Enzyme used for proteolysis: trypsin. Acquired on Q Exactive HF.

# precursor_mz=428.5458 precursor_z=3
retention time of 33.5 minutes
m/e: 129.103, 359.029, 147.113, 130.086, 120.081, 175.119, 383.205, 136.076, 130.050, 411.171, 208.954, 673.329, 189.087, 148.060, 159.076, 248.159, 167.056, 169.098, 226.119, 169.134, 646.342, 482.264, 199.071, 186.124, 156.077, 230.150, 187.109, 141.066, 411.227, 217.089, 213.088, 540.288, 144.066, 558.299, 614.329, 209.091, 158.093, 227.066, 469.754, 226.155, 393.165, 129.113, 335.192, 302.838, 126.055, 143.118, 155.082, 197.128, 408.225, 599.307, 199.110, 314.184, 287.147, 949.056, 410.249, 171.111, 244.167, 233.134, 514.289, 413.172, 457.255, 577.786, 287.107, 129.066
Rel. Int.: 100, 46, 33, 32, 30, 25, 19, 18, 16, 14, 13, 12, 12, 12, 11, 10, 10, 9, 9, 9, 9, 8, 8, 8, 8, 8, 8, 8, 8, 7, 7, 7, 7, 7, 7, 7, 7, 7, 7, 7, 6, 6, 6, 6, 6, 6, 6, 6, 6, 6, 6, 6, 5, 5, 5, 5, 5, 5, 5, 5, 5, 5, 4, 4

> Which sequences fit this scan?
(+42.01)-SDTGRKDFSTK
Confidence: very high

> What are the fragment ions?
y1 +K at 147.11, y2 +T at 248.16, y3 +S at 335.19, y4 +F at 482.26, y8++ at 469.75, y10++ +DT at 577.79, b1 +(+42.01)-S at 130.05, y1-H2O at 129.10, y1-NH3 at 130.09, y2-H2O at 230.15, b2-H2O at 227.07, internal GRKD at 457.26, F immonium at 120.08, R immonium at 129.11

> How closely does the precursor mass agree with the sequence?
The error is +0.2 ppm, given a calculated m/z of 428.5457.

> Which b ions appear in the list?
b1.

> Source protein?
12 kDa heat shock protein (Aud_007817, A0A8E0QUD8, Aspergillus udagawae), residues 2 to 12 (not unique: other genes encoding it, 3).

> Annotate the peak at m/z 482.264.
The annotation at m/z 482.264 is y4, which stands for the last 4 residues (FSTK), charge 1+.